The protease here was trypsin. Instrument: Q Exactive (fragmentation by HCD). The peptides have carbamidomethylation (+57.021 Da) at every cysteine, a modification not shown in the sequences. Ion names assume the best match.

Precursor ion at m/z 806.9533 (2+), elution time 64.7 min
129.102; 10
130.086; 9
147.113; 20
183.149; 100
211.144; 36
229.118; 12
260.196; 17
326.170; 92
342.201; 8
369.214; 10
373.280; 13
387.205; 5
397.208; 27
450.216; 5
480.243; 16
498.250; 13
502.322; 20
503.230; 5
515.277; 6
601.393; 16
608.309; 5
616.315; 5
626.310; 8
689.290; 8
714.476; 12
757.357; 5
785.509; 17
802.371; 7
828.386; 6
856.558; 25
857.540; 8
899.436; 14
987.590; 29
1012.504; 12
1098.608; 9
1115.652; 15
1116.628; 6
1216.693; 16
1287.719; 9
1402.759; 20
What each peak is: {"147.11": "y(1)", "260.20": "y(2)", "373.28": "y(3)", "502.32": "y(4)", "601.39": "y(5)", "714.48": "y(6)", "785.51": "y(7)", "856.56": "y(8)", "987.59": "y(9)", "1115.65": "y(10)", "1216.69": "y(11)", "1287.72": "y(12)", "1402.76": "y(13)", "211.14": "b(2)", "326.17": "b(3)", "397.21": "b(4)", "498.25": "b(5)", "626.31": "b(6)", "757.36": "b(7)", "828.39": "b(8)", "899.44": "b(9)", "1012.50": "b(10)", "129.10": "y(1)-H2O", "130.09": "y(1)-NH3", "1098.61": "y(10)-NH3", "480.24": "b(5)-H2O", "608.31": "b(6)-H2O", "183.15": "a(2)", "369.21": "a(4)", "229.12": "int(LD)", "342.20": "int(LVE)", "387.21": "int(MAAL)"}
Call: PLDATQMAALVELLK
Probability: 99%
Formula: C72H125N17O22S | Backbone bonds with an ion: 13 of 14 | Neutral mass: 1611.892 Da